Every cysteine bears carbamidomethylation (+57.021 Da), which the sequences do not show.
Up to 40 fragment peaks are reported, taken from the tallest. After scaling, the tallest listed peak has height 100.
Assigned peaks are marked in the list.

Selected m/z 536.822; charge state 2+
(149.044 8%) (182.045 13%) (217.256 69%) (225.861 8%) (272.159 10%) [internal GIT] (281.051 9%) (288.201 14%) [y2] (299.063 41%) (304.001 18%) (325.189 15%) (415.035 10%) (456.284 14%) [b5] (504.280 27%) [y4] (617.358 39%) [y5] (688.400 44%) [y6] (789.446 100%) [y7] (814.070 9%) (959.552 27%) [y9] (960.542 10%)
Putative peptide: LGITALSELR
Confidence in the match: 99%
Modified residues: none; Calculated mass: 1071.6288 Da; Bonds covered: 6 of 9; Protein: Tumor protein D53 isoform X1 (tpd52l1, A0A8M2B812); Protein positions: 93-102; Organism: Danio rerio; Measured neutral mass: 1071.629 Da

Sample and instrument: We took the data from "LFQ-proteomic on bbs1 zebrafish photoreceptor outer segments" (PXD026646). The material is from Danio rerio. Conditions of this sample: material: photoreceptor outer segments (retina); genotype: bbs1 knockout; time: adult, 5 months; extract: sucrose gradient enriched outer segments. The digesting enzyme was trypsin. Fragmentation: HCD; instrument: Q Exactive HF.